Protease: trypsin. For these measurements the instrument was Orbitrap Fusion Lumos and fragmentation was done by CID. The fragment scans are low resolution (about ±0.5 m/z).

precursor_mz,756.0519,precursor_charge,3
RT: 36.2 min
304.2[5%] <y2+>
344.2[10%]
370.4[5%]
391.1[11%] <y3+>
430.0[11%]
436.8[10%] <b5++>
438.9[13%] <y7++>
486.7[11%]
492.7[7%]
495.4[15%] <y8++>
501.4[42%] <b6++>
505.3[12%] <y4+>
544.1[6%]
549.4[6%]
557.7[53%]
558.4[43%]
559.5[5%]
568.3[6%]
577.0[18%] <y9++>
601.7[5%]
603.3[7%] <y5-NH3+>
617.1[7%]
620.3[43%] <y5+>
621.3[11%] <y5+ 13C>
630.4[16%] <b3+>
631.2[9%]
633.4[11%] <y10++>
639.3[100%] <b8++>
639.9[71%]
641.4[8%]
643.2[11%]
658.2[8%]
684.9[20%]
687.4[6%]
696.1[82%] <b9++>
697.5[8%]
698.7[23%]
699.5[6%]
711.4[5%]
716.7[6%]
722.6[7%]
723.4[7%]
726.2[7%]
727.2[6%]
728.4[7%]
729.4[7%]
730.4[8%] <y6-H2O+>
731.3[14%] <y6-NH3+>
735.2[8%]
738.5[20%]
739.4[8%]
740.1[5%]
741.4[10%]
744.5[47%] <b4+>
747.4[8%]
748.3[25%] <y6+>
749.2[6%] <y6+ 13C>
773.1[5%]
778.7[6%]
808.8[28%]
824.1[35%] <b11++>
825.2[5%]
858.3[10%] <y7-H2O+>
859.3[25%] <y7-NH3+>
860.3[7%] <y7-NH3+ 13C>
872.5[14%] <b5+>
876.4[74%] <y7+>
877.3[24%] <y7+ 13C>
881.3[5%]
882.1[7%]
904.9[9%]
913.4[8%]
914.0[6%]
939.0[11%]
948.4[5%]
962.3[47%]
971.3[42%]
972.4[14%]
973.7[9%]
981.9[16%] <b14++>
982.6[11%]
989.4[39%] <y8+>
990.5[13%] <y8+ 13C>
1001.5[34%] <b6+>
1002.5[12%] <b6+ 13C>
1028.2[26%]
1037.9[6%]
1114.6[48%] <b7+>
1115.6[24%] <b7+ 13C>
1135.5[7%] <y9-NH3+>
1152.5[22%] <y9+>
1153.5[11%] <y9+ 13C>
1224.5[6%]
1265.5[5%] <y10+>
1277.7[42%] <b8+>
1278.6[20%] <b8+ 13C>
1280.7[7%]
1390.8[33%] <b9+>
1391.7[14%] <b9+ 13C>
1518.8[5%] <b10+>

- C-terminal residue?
  That is arginine (R).

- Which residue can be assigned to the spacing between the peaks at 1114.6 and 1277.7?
  Here the gap is 163.1, a match for tyrosine (Y) with its residue mass of 163.1.

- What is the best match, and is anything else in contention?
  (+229.16)-TLWNQELYIQQDNSER, probability 99%

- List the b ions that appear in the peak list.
  b3, b4, b5, b6, b7, b8, b9, b10, b11 and b14.

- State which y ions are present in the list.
  y2, y3, y4, y5, y6, y7, y8, y9 and y10.

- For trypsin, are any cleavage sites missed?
  Zero missed sites.

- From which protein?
  G-patch domain and KOW motifs-containing protein (GPKOW, Q92917), residues 316 to 331.